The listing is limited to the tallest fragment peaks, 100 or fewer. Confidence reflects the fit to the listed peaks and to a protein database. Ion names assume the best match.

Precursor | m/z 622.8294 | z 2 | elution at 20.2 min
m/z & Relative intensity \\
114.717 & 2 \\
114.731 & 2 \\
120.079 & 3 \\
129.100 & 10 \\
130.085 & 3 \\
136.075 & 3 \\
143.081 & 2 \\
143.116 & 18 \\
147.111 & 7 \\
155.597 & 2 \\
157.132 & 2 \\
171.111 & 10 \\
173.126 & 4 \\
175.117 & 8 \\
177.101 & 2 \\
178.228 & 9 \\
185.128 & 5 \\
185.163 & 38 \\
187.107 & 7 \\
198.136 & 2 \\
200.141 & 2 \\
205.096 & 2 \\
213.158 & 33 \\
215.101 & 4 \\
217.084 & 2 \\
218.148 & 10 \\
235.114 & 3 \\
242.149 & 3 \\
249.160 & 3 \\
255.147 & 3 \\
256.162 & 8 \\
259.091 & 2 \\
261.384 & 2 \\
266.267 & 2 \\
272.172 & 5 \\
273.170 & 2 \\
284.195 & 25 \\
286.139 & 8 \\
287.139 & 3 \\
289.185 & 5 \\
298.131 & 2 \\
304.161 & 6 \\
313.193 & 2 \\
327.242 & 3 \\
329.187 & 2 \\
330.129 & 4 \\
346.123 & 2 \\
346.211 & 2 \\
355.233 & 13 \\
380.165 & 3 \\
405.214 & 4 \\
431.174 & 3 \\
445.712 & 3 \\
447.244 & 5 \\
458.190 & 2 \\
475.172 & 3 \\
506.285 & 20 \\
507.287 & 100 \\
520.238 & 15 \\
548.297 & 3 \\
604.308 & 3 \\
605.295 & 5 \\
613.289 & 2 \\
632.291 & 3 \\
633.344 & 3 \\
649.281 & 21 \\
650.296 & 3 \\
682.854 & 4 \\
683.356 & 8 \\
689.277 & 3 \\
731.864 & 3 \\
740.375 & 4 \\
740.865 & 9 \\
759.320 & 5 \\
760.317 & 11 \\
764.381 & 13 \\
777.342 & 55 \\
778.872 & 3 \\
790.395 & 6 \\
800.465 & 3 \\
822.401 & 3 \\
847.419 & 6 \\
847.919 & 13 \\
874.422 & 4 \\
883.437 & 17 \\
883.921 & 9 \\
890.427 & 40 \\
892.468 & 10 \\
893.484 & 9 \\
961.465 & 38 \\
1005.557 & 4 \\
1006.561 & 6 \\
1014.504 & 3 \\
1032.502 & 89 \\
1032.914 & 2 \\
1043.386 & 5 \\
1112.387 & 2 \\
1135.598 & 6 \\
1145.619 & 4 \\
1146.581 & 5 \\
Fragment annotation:
y1 +R 175.117
y2 +E 304.161
y4 +SE 520.238
y5 +E 649.281
y6 +Q 777.342
y7 +I 890.427
y7^2 445.712
y8 +A 961.465
y9 +A 1032.502
b2 +VL 213.158
b3 +A 284.195
b4 +A 355.233
y2-NH3 287.139
y6-H2O 759.320
y6-NH3 760.317
y6-H2O^2 380.165
y9-H2O 1014.504
a2 185.163
a4 327.242
int AA 143.081
int LA-CO 157.132
int LA 185.128
int ES 217.084
int IQ 242.149
int EE 259.091
int ESE 346.123
Peptide call: VLAAIQESEER 0.99
Mods: none
Molecular formula: C52H89N15O20
Monoisotopic mass: 1243.6408 Da
Intensity explained: 48%
Backbone bonds with an ion: 8 of 10
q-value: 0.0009
Measured neutral mass: 1243.644 Da
Residues whose order the peaks leave open: V1-L2, S8-E9

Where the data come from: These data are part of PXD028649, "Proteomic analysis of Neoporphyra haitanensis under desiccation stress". Species sampled: Pyropia haitanensis. Digestion of the proteins employed trypsin. Spectra were recorded on Orbitrap Fusion Lumos using HCD fragmentation.